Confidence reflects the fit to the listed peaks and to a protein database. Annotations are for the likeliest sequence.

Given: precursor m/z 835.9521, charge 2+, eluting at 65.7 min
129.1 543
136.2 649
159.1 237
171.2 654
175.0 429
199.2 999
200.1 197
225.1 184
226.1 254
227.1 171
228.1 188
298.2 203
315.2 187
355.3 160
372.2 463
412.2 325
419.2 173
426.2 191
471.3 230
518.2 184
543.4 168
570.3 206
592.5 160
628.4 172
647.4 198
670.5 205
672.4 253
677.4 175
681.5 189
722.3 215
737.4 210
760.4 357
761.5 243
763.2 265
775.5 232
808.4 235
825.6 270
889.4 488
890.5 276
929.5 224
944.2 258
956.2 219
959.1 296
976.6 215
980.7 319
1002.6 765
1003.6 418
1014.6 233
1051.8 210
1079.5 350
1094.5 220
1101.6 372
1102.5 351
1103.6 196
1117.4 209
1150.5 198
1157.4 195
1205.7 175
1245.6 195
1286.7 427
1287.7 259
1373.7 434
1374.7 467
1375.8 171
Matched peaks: 171.2 -> a2, 175.0 -> y1, 199.2 -> b2, 298.2 -> b3, 419.2 -> y3, 518.2 -> y4, 570.3 -> b6, 647.4 -> y5, 737.4 -> y13++, 760.4 -> y6, 889.4 -> y7, 890.5 -> y7 isotope, 1002.6 -> y8, 1003.6 -> y8 isotope, 1101.6 -> y9, 1286.7 -> y11, 1287.7 -> y11 isotope, 1373.7 -> y12, 1374.7 -> y12 isotope
Top candidate: VVVSGQVLELEVEDR
Confidence: 99%
Cleavages seen: 11 of 14 | Organism: Mus musculus | Precursor neutral mass: 1669.890 Da | Residues the ladder does not order: G5-Q6, E13-D14

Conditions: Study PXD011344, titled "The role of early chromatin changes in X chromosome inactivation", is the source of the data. Species sampled: Mus musculus. Experimental condition: strain: TX1072 female embryonic stem cell line or derived clone; material: embryonic stem cell nuclear extract; extract: anti-FLAG immunoprecipitation, on-bead digest. Digested with trypsin. Instrument: Orbitrap Fusion (fragmentation by HCD). Low-resolution MS/MS; allow 0.5 m/z on fragment masses.